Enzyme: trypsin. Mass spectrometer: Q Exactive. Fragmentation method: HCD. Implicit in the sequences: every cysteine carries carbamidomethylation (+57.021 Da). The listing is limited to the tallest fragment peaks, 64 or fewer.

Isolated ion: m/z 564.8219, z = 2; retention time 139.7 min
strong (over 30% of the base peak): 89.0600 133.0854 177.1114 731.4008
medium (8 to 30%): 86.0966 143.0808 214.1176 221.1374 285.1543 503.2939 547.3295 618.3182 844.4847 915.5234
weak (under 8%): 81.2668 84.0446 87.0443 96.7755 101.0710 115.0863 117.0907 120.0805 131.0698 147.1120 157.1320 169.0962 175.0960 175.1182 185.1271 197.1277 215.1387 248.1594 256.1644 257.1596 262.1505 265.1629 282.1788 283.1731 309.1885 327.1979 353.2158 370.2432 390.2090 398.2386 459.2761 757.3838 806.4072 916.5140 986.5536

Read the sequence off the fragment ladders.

The precursor ion at m/z 564.8219 carries charge 2+, so its neutral mass is 1127.629 Da.

y series (read from the C-terminus; start 19.018, water plus a proton):
y1 175.1182: +156.1004 = R
y2 262.1505: +87.0323 = S
y3 390.2090: +128.0585 = Q
y4 503.2939: +113.0849 = L/I
y5 618.3182: +115.0243 = D
y6 731.4008: +113.0826 = L/I
y7 844.4847: +113.0839 = L/I
y8 915.5234: +71.0387 = A
y9 986.5536: +71.0302 = A
MH+ exceeds the last y ion by 142.08, corresponding to tentatively A + A

For the b series, read from the N-terminus and start from a proton (1.007):
b2 143.0808: +142.0735 = tentatively A + A
b3 214.1176: +71.0368 = A
b4 285.1543: +71.0367 = A
b5 398.2386: +113.0843 = L/I

Partial sequence: {142.0735}AALLDLQSR. Mass does not tell L from I, so L stands for either.

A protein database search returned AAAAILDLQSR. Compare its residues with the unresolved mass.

Gap 142.0735 -> AA (142.074)
Peptide mass: 1127.630 Da (calculated).

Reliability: 99%
Assigned peaks: y1 175.1182, y2 262.1505, y3 390.2090, y4 503.2939, y5 618.3182, y6 731.4008, y7 844.4847, y8 915.5234, y9 986.5536, b2 143.0808, b3 214.1176, b4 285.1543, b5 398.2386, a2 115.0863, a4 257.1596, a5 370.2432, AAI internal 256.1644, imm(Q-NH3) 84.0446, imm(L/I) 86.0966, imm(Q) 101.0710